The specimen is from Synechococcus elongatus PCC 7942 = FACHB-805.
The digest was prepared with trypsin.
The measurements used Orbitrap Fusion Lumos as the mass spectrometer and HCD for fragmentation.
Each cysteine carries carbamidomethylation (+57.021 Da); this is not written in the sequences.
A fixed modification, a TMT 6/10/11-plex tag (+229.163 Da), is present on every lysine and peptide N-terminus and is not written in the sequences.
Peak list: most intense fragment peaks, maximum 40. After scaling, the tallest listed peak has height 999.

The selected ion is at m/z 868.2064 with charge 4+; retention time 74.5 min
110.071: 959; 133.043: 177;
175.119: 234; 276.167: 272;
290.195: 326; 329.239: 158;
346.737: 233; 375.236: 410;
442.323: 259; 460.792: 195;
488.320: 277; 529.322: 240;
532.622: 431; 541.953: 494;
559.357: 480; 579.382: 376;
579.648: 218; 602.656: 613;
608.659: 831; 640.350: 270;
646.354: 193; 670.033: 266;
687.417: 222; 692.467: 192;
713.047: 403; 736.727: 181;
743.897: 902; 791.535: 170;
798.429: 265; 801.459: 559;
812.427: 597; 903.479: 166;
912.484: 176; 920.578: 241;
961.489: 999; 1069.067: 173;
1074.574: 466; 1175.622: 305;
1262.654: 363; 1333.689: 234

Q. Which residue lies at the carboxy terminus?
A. Arginine (R).

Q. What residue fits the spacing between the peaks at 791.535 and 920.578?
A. Observed difference: 129.043. Matching residue: glutamate (E). Residue mass: 129.043.

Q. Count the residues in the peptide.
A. Peptide length = 29 residues.

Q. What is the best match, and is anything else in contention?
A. VIHLVEHAENDHLSLAEASTLCNQAIVTR
How sure: 99%

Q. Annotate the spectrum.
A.
- 961.49: y8
- 110.07: immonium H
- 743.90: b11^2
- 608.66: b14^3
- 812.43: b12^2
- 801.46: y7
- 541.95: b12^3
- 559.36: y5
- 1074.57: y9
- 375.24: y3
- 713.05: b17^3
- 579.38: b3
- 1262.65: y11
- 290.20: b3^2
- 1175.62: y10
- 488.32: y4
- 276.17: y2
- 670.03: b16^3
- 442.32: b2
- 920.58: b6
- 529.32: b7^2
- 1333.69: y12
- 175.12: y1
- 346.74: b4^2
- 687.42: y6
- 579.65: b13^3
- 460.79: b6^2
- 646.35: b15^3
- 692.47: b4
- 736.73: b18^3
- 133.04: immonium C(cam)
- 912.48: b14^2
- 1069.07: b17^2
- 791.54: b5
- 903.48: b14-18^2
- 329.24: b1

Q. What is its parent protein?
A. DNA recombination-mediator protein A (Synpcc7942_0864, Q31PX5), residues 109 to 137.